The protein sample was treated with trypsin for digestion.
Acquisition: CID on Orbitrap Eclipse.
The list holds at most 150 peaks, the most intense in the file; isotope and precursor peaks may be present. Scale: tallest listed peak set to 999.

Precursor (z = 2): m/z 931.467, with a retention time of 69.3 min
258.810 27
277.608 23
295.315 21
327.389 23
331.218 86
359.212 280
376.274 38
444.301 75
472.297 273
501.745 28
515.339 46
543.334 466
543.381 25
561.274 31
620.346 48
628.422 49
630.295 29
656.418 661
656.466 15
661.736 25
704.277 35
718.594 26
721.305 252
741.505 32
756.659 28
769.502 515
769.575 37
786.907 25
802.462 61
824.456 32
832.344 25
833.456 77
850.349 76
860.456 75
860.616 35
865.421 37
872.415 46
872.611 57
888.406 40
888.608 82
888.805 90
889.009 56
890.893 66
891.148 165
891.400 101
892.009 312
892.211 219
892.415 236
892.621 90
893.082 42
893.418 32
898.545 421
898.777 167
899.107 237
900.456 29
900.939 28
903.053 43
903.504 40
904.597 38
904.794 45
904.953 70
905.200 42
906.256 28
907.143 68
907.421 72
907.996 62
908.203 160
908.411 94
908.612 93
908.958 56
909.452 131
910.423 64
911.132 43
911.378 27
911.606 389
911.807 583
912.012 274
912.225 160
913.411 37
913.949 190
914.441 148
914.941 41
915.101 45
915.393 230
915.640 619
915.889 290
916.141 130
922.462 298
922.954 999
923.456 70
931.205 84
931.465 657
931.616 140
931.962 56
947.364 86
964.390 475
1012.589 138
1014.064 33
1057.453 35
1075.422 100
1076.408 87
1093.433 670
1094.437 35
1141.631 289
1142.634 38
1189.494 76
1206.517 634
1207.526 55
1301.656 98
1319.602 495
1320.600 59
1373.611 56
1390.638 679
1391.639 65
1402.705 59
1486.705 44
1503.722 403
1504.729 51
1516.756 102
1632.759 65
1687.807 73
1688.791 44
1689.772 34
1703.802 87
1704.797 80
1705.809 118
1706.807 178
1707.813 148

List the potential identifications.
#1 (tmt)-EIALIENEC(cam)TNGNR - 99%

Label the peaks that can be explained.
y5 (561.274) | y6 (721.305) | y7 (850.349) | y8 (964.390) | y9 (1093.433) | y10 (1206.517) | y11 (1319.602) | y12 (1390.638) | y13 (1503.722) | b1 (359.212) | b2 (472.297) | b3 (543.334) | b4 (656.418) | b5 (769.502) | b6 (898.545) | b7 (1012.589) | b8 (1141.631) | b9 (1301.656) | b10 (1402.705) | b11 (1516.756) | b13 (1687.807) | y6-NH3 (704.277) | y7-H2O (832.344) | y8-NH3 (947.364) | y9-H2O (1075.422) | y9-NH3 (1076.408) | y10-NH3 (1189.494) | y12-NH3 (1373.611) | y13-NH3 (1486.705) | a1 (331.218) | a2 (444.301) | a3 (515.339) | a4 (628.422) | a5 (741.505) | prec-H2O(2+) (922.462) | prec-NH3(2+) (922.954) | prec(2+) (931.465) | prec-NH3(2+) iso1 (923.456) | prec(2+) iso1 (931.962) | y9 iso1 (1094.437) | b8 iso1 (1142.634) | y10 iso1 (1207.526) | y11 iso1 (1320.600) | y12 iso1 (1391.639) | y13 iso1 (1504.729)

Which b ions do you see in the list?
b1, b2, b3, b4, b5, b6, b7, b8, b9, b10, b11 and b13.